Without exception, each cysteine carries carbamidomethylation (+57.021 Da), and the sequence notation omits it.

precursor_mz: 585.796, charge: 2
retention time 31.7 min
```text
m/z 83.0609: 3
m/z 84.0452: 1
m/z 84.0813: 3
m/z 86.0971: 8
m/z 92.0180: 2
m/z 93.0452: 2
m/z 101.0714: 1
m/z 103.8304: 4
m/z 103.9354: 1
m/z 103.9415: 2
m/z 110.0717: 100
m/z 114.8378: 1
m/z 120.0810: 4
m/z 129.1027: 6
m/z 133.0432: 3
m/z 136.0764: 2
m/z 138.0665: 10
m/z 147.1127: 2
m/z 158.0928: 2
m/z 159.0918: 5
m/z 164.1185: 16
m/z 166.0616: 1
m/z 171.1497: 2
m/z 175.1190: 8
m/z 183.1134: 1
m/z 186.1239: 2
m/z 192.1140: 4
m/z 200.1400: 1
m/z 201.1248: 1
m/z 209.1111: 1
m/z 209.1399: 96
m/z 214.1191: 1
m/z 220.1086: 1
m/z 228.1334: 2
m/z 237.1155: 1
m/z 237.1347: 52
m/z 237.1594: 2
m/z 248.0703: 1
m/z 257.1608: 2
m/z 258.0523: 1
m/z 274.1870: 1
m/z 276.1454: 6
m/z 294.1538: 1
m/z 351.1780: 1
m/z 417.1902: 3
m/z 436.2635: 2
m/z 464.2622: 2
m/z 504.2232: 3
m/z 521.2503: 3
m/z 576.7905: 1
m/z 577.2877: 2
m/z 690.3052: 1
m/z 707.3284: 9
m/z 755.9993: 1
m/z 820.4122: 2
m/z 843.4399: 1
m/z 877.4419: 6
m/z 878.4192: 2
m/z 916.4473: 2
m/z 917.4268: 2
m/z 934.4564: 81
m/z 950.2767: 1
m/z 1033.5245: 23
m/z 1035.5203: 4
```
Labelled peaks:
* 175.1190 = y1 +R
* 274.1870 = y2 +V
* 521.2503 = y4 +SC
* 707.3284 = y5 +W
* 820.4122 = y6 +L
* 877.4419 = y7 +G
* 934.4564 = y8 +G
* 1033.5245 = y9 +V
* 237.1347 = b2 +HV
* 294.1538 = b3 +G
* 351.1780 = b4 +G
* 464.2622 = b5 +L
* 158.0928 = y1-NH3
* 257.1608 = y2-NH3
* 417.1902 = y3-NH3
* 504.2232 = y4-NH3
* 690.3052 = y5-NH3
* 916.4473 = y8-H2O
* 917.4268 = y8-NH3
* 276.1454 = b3-H2O
* 209.1399 = a2
* 436.2635 = a5
* 576.7905 = prec-H2O 2+
* 577.2877 = prec-NH3 2+
* 214.1191 = VGG internal
* 228.1334 = GGL internal
* 248.0703 = SC internal
* 86.0971 = imm. L/I
* 110.0717 = imm. H
* 133.0432 = imm. C(cam)
* 159.0918 = imm. W
Candidates: {"HVGGLWSCVR": 0.99}
PTMs: only the fixed ones; Elemental formula: C51H79N17O13S; Backbone bonds with an ion: 8 of 9; Protein: EMILIN-2 (EMILIN2, A0A0B8RTQ8)

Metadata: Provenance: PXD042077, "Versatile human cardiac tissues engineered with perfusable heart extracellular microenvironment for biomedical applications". The sample originates from Sus scrofa domesticus. The sample: material: decellularized heart extracellular matrix hydrogel. The proteins had been digested by trypsin. The instrument in this experiment was Q Exactive HF; ions were fragmented by HCD.